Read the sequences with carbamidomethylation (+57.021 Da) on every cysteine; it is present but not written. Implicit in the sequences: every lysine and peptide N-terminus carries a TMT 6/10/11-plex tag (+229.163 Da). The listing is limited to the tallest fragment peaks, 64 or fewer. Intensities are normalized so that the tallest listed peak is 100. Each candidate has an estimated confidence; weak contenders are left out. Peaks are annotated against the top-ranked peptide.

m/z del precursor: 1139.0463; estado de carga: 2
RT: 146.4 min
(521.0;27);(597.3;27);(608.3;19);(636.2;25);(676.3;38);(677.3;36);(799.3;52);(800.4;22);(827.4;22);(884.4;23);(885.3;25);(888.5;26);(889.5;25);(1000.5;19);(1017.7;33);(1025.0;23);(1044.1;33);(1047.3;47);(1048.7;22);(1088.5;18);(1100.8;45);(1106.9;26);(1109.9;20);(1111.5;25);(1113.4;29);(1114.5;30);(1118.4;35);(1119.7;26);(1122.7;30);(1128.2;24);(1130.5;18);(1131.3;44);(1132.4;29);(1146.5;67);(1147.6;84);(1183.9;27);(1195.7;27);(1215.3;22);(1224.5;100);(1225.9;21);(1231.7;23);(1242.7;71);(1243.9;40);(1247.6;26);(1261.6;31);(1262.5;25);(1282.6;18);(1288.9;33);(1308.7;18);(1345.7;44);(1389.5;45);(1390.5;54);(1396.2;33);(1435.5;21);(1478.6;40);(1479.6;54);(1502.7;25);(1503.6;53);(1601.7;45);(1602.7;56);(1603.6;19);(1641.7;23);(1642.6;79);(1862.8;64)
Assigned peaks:
y6 676.3
y8 888.5
y9 1017.7
y10 1146.5
y11 1261.6
y13 1478.6
y14 1641.7
b3 636.2
b4 799.3
b7 1131.3
b9 1389.5
b10 1502.7
b11 1601.7
y9-NH3 1000.5
b7-H2O 1113.4
a3 608.3
b4 isotope 800.4
b7 isotope 1132.4
y11 isotope 1262.5
Candidates:
- WGYYGCDEELVGPLYAR: 99%
Formula: C102[13C]4H150N23[15N]O30S; Mass error: +0.2 ppm; Bond coverage: 8 of 16; From protein: Contactin-associated protein 1 (CNTNAP1, P78357); Position in protein: 20-36; Protein's organism: Homo sapiens; Termini: one end was not made by the enzyme; Order not shown by the fragments: W1-Y3, G5-C6, G12-R17

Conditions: The sample material stems from Homo sapiens. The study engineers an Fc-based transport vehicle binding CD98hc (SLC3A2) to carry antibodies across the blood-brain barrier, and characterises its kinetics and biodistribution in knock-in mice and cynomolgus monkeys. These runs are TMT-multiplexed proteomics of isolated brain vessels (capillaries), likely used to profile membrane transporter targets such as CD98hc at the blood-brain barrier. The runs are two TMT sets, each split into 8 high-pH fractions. Proteins were digested with trypsin. Instrument: Orbitrap Fusion, CID. MS2 resolution: low (0.5 m/z tolerance).